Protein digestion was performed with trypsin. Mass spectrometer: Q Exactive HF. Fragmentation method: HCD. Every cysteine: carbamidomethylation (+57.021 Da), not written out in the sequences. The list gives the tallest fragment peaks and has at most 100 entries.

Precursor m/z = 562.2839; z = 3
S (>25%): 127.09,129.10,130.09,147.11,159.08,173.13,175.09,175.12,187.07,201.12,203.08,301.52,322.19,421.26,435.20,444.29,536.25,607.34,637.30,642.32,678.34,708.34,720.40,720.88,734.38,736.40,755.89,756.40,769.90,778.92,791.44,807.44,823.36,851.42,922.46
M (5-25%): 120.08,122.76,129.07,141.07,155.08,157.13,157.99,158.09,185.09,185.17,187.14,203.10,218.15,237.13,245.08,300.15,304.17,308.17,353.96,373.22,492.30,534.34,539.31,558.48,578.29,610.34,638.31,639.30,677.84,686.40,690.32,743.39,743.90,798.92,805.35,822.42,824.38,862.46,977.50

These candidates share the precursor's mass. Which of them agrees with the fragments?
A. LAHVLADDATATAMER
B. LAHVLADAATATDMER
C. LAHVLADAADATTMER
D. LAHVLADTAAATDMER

Best fit: C
Matches (b and y ions) = 7 for A, 10 for B, 14 for C and 7 for D.

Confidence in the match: confident
Explained peaks:
175.12,y1
536.25,y4
637.30,y5
720.40,b7
823.36,y7
322.19,b3
791.44,b8
708.34,y6
421.26,b4
435.20,y3
534.34,b5
805.35,y7-H2O
304.17,y2
157.13,a2
977.50,b10
158.09,y1-NH3
690.32,y6-H2O
862.46,b9
300.15,internal-LAD
308.17,internal-AHV
Looks chimeric with: AMADEYGVLR [z=2] - b2 203.08, y4 444.29, y6 736.40, y7 851.42, y8 922.46